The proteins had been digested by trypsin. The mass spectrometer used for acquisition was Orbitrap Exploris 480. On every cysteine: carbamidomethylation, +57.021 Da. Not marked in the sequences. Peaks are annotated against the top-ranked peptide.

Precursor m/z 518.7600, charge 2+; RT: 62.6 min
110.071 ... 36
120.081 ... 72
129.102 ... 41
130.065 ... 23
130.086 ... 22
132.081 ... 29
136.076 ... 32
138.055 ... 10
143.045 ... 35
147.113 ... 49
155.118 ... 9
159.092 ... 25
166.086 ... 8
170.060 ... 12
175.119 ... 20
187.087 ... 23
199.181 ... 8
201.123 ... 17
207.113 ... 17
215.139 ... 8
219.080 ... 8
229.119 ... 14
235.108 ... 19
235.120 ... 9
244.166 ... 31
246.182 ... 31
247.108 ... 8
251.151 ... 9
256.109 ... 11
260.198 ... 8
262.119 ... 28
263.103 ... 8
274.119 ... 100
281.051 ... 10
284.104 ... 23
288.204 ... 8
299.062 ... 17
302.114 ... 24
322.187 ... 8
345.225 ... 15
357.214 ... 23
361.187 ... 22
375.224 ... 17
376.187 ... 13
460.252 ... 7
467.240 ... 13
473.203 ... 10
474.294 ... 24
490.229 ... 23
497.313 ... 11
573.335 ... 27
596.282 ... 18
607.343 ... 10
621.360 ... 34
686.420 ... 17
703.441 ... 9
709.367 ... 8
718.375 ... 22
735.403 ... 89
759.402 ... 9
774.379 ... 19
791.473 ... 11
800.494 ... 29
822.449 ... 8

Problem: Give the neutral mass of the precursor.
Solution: Computed: 1035.505 Da. Method: (m/z − 1.00728) × 2.

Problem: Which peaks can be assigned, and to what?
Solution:
a(2)	274.119
y(6)	735.403
immonium F	120.081
y(1)	147.113
y(1)-H2O	129.102
y(5)	621.360
y(2)	246.182
internal NF	262.119
immonium W	159.092
y(4)	474.294
b(2)	302.114
y(3)-H2O	357.214
b(2)-H2O	284.104
internal NFVE	490.229
internal NFV	361.187
y(1)-NH3	130.086
y(6)-NH3	718.375
y(3)	375.224
internal VE-CO	201.123
internal VE	229.119
internal FVE	376.187

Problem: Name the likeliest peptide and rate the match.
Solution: DWNFVEVK, confident, 99%

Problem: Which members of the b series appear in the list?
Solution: b2.

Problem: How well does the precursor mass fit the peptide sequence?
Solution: We calculate m/z 518.7585, so the error is +2.8 ppm.

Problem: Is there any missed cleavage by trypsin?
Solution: The peptide contains none.